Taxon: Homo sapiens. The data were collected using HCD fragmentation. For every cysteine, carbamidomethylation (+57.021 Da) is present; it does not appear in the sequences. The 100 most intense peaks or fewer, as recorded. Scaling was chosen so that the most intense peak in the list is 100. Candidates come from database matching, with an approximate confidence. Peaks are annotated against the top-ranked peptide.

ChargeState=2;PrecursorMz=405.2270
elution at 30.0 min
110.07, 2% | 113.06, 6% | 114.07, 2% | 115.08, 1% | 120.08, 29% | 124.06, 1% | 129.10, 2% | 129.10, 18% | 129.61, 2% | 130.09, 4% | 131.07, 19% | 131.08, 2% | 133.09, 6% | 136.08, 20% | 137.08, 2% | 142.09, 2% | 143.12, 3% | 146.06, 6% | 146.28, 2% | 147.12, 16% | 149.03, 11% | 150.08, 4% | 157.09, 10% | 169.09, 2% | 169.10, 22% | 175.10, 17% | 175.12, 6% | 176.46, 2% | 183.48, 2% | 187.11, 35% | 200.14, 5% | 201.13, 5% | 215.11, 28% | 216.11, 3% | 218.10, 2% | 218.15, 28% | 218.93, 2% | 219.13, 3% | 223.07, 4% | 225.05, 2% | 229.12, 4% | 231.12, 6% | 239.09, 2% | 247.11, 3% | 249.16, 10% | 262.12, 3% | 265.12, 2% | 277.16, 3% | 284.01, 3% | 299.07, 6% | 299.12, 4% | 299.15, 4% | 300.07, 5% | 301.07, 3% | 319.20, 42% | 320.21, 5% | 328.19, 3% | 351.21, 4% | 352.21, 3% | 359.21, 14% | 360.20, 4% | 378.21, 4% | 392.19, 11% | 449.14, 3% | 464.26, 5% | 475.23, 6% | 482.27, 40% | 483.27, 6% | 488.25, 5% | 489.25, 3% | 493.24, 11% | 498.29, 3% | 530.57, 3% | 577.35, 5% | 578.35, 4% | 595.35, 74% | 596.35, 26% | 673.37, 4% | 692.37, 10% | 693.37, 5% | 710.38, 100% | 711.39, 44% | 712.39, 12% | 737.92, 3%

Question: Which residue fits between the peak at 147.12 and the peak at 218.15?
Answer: Taking the difference yields 71.03, in agreement with alanine (A), residue mass 71.04.

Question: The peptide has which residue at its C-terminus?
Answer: Lysine, symbol K.

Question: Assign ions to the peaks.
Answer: y1 147.12; y2 218.15; y3 319.20; y4 482.27; y5 595.35; y6 710.38; b2 215.11; b3 328.19; y1-H2O 129.10; y1-NH3 130.09; y2-H2O 200.14; y2-NH3 201.13; y4-H2O 464.26; y5-H2O 577.35; y6-H2O 692.37; a2 187.11; internal DL 229.12; internal YT-H2O 247.11; internal LY-CO 249.16; internal YT 265.12; internal LY 277.16; internal LYT-H2O 360.20; internal LYT 378.21; internal DLY 392.19; internal DLYT 493.24; imm(Y) 136.08; imm(Y) isotope 137.08; b2 isotope 216.11; y3 isotope 320.21; y4 isotope 483.27; y5-H2O isotope 578.35; y5 isotope 596.35; y6 isotope 711.39; y6 2nd isotope 712.39

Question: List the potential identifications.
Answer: VDLYTAK
Confidence: near certain